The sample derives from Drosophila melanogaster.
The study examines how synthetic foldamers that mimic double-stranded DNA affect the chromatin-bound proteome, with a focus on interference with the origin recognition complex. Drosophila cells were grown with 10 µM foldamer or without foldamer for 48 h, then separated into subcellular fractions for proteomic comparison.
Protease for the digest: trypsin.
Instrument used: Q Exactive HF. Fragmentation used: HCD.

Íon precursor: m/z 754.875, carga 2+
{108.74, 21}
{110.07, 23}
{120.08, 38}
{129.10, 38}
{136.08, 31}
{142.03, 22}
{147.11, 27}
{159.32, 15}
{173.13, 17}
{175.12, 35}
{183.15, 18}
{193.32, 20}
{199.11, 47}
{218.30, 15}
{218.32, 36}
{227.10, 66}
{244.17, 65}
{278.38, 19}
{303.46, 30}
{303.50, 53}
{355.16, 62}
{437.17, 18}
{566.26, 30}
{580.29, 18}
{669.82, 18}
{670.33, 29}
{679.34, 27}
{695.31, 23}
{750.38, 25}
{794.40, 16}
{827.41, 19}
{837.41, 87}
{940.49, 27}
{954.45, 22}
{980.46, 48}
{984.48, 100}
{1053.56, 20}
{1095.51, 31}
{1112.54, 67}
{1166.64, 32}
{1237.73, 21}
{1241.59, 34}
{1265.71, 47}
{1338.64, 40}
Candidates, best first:
1) VAPEQFSALM[Dioxidation]EVR: 0.85
2) none of these: 0.15
Modified residues: dioxidation on M10
Elemental formula: C65H105N17O22S
Theoretical neutral mass: 1507.7341 Da
Bonds covered: 9 of 12
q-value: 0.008
Order not fixed by the main ion series: V1-A2, M10-V12
Labelled peaks: y1 (175.12), y4 (566.26), y5 (679.34), y6 (750.38), y7 (837.41), y8 (984.48), y9 (1112.54), y10 (1241.59), y11 (1338.64), y11²⁺ (669.82), y9-NH3 (1095.51), int(PEQ) (355.16), F immonium (120.08), y11²⁺ isotope (670.33)